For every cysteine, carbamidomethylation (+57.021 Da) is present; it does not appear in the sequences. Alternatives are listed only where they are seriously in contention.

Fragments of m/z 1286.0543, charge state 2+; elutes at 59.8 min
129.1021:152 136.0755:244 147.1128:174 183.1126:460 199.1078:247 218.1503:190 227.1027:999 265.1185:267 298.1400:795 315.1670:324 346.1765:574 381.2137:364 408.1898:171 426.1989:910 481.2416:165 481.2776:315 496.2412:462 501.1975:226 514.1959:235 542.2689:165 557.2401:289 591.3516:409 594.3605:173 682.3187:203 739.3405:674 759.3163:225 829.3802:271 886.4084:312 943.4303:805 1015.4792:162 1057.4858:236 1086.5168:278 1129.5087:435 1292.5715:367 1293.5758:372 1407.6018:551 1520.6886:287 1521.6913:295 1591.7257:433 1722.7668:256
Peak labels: y(1) +K = 147.1128 | y(2) +A = 218.1503 | y(3) +Y = 381.2137 | y(4) +D = 496.2412 | y(5) +W = 682.3187 | y(6) +G = 739.3405 | y(7) +F = 886.4084 | y(8) +G = 943.4303 | y(9) +W = 1129.5087 | y(10) +Y = 1292.5715 | y(11) +D = 1407.6018 | y(12) +I = 1520.6886 | y(13) +A = 1591.7257 | y(14) +M = 1722.7668 | y(1)-H2O = 129.1021 | b(4)-H2O = 501.1975 | a(2) = 265.1185 | internal PE-CO = 199.1078 | internal PE = 227.1027 | internal PEA = 298.1400 | internal PEAQ = 426.1989 | internal PEAQM = 557.2401 | immonium Y = 136.0755 | y(10)+i = 1293.5758 | y(12)+i = 1521.6913
Candidate: EYPEAQMMAIDYWGFGWDYAK 99%
Molecular formula: C121H159N25O34S2; Precursor error: +0.7 ppm; Bonds covered: 14 of 20; Measured neutral mass: 2570.094 Da; Residues whose order the peaks leave open: E1-M7

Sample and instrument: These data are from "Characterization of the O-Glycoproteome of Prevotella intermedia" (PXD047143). The sample analysed here came from Prevotella intermedia ATCC 25611 = DSM 20706. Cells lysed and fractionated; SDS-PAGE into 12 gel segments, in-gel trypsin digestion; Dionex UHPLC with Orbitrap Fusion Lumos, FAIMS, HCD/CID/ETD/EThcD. Sample details: strain: ATCC 25611. The proteins were cleaved with trypsin. MS used: Orbitrap Fusion Lumos.